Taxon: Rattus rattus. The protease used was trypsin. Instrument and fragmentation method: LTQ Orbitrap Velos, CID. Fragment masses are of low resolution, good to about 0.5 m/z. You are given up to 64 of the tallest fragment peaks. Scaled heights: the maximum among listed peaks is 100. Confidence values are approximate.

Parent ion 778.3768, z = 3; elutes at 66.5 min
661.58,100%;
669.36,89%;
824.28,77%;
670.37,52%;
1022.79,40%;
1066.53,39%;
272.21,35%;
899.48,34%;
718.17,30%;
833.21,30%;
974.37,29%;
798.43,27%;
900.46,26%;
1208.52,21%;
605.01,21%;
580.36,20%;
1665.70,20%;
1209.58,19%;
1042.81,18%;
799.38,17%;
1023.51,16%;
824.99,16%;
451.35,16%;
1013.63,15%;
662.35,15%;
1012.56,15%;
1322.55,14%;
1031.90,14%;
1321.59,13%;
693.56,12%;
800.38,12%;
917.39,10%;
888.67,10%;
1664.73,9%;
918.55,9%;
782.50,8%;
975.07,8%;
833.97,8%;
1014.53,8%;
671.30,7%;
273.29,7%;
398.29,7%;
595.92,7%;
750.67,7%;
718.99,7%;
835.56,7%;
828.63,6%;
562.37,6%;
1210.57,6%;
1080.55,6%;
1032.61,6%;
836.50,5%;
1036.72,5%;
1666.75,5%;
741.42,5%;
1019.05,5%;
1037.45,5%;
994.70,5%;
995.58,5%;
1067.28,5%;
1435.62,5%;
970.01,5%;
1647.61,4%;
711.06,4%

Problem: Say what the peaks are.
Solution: 272.21 y2, 605.01 b7^2+, 661.58 b8^2+, 669.36 y6, 718.17 b9^2+, 798.43 y7, 799.38 y7 M+1, 824.28 b11-H2O^2+, 833.21 b11^2+, 899.48 y8, 917.39 b5, 974.37 b14^2+, 1012.56 y9, 1022.79 b15-H2O^2+, 1031.90 b15^2+, 1080.55 b6, 1208.52 b7, 1209.58 b7 M+1, 1321.59 b8, 1664.73 b11

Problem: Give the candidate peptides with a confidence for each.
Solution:
1. [iTRAQ8plex]-TM[Oxidation]GFC[Carbamidomethyl]YQILTEPNADPR [99%]

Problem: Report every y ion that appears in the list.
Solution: y2, y6, y7, y8 and y9.

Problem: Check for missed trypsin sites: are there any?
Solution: No, none.

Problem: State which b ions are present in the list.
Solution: b5, b6, b7, b8, b9, b11, b14 and b15.